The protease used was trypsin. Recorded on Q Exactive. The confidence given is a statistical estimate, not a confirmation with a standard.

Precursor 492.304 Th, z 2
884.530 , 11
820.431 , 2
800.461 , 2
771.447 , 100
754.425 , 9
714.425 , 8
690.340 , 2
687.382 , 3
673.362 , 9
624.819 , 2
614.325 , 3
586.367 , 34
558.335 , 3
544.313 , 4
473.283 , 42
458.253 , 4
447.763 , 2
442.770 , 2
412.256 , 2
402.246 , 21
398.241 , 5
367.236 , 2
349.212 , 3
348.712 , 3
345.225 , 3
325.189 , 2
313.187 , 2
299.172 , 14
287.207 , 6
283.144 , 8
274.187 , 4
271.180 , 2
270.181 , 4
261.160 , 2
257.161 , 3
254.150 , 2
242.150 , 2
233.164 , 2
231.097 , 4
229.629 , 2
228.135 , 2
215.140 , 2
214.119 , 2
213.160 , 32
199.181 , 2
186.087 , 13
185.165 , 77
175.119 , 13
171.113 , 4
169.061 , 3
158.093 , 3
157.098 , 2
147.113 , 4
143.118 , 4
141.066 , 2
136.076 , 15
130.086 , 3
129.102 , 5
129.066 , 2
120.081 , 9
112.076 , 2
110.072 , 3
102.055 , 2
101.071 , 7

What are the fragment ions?
y1 175.119 | y2 274.187 | y3 345.225 | y4 402.246 | y5 473.283 | y6 586.367 | y7 714.425 | y8 771.447 | y9 884.530 | y9++ 442.770 | b2 213.160 | b3 270.181 | b4 398.241 | y1-NH3 158.093 | y2-NH3 257.161 | y8-NH3 754.425 | a2 185.165 | int. AG 129.066 | int. LG-CO 143.118 | int. LG 171.113 | int. GQ 186.087 | int. GAV 228.135 | int. QL 242.150 | int. LGQ 299.172 | int. QLA 313.187 | int. LGQL 412.256 | Imm-Q 101.071

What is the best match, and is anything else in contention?
VLGQLAGAVR (99%)

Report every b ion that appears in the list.
b2, b3 and b4.

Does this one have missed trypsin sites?
Missed sites: 0.

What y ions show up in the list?
y1, y2, y3, y4, y5, y6, y7, y8 and y9.